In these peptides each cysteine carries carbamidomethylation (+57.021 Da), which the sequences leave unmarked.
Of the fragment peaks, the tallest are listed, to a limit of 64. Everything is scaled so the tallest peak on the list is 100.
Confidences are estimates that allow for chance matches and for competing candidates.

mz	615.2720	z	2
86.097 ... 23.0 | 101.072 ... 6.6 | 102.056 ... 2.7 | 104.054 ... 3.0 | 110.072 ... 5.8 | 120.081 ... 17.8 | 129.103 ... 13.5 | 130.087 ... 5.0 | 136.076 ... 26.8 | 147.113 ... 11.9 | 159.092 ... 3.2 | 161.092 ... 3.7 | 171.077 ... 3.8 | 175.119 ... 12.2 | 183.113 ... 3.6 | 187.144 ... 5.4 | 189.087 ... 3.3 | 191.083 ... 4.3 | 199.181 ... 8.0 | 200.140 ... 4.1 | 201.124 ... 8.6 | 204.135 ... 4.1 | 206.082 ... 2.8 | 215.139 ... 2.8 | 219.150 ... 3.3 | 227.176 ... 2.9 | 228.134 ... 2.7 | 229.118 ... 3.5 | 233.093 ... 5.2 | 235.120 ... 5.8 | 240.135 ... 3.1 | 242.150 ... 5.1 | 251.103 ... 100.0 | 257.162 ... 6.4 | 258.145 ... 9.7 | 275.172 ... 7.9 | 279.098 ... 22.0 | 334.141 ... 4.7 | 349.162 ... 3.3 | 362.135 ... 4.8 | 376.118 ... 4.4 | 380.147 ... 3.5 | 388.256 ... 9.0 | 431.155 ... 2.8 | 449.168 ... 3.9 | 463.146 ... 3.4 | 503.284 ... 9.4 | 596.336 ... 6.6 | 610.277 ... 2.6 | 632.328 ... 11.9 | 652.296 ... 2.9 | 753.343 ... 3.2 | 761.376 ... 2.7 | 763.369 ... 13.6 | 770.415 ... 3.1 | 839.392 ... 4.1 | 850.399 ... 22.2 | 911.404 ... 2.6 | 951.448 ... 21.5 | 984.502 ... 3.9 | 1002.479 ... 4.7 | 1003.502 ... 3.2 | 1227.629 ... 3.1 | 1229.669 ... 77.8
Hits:
1) DYTSMEDLQK | 0.99
Modified residues: none | Precursor mass error: +1.0 ppm | Cleavages seen: 8 of 9 | Source protein: TUG ubiquitin-like domain-containing protein (SMACR_04581, A0A8S9A758) | Taxon: Sordaria macrospora | Precursor neutral mass: 1228.529 Da | Residues the ladder does not order: D1-Y2
Peak assignments:
* 251.103 = a2+
* 136.076 = immonium Y
* 86.097 = immonium L/I
* 850.399 = y7+
* 279.098 = b2+
* 951.448 = y8+
* 763.369 = y6+
* 129.103 = y1-H2O+
* 632.328 = y5+
* 147.113 = y1+
* 258.145 = y2-NH3+
* 503.284 = y4+
* 388.256 = y3+
* 201.124 = int(DL-CO)
* 275.172 = y2+
* 101.072 = immonium Q
* 257.162 = y2-H2O+
* 242.150 = int(LQ)
* 130.087 = y1-NH3+
* 362.135 = b3-H2O+
* 376.118 = int(MED)
* 449.168 = b4-H2O+
* 171.077 = int(TS-H2O)
* 161.092 = int(TS-CO)
* 229.118 = int(DL)
* 380.147 = b3+
* 189.087 = int(TS)
* 104.054 = immonium M
* 102.056 = immonium E

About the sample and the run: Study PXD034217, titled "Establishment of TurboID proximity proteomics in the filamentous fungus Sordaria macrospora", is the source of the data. Organism: Sordaria macrospora. Experimental condition: material: mycelium; medium: Sordaria Westergaard's medium with 50 nM biotin and 40 mg/L arginine; time: 4 days growth; treatment: biotin boost 10 µM, 30 min; extract: biotin affinity purification (Strep-Tactin). Proteins were subjected to digestion with trypsin. Tandem mass spectra were obtained on Q Exactive HF. Peaks come from MaxQuant's processed lists, in which most multiply charged fragments are given as 1+.